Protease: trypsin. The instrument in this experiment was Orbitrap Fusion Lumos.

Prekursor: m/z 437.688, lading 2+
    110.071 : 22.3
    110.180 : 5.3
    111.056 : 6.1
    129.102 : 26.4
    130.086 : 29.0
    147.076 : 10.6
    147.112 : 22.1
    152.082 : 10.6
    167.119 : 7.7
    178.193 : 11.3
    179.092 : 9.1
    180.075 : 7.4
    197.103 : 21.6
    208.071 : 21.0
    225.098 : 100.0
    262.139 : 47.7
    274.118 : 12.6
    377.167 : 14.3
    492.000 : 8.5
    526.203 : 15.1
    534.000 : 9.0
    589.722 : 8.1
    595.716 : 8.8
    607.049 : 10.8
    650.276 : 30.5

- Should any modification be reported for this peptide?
  None.

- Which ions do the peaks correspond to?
  147.112 y1 +K | 262.139 y2 +D | 377.167 y3 +D | 650.276 y5 +SW | 225.098 b2 +SH | 129.102 y1-18 | 130.086 y1-17 | 197.103 a2 | 274.118 int SW | 526.203 int HSWD | 110.071 imm H

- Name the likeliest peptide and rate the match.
  SHSWDDK
Confidence: 98%

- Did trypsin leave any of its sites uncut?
  There are none.

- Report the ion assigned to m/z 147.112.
  m/z 147.112: y1, the last residue (K), charge 1+.

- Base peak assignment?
  m/z 225.098 is assigned as b2, that is, the first 2 residues (SH), charge 1+.

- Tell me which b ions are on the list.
  b2.